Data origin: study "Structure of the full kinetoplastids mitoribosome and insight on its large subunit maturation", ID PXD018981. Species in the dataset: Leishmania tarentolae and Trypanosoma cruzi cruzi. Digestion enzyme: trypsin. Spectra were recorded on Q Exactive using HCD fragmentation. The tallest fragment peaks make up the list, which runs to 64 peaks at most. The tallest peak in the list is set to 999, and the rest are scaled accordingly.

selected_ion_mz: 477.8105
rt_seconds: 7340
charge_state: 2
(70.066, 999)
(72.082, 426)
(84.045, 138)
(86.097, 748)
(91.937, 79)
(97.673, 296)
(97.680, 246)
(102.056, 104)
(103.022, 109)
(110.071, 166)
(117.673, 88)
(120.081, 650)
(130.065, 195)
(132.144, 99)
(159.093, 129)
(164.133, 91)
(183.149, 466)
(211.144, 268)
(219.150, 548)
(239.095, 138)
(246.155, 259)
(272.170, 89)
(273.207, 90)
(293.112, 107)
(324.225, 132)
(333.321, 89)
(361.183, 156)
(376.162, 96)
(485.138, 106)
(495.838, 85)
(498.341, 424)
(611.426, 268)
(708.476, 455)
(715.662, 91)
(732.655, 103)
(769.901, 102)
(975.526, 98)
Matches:
  VFPLLIPR (confidence 99%)
Formula: C48H79N11O9 | Monoisotopic mass: 953.6062 Da | Mass error: +0.2 ppm | Intensity explained: 63% | Bond coverage: 4 of 7 | From protein: Uncharacterized protein (LtaPh_2102900, A0A640KF83) | Location: 4-11 | Order not shown by the fragments: V1-F2, P7-R8
Ions assigned: y2 (272.170); y4 (498.341); y5 (611.426); y6 (708.476); a2 (219.150); PL-CO internal (183.149); PL internal (211.144); PLL internal (324.225); Imm-P (70.066); Imm-V (72.082); Imm-L/I (86.097); Imm-F (120.081)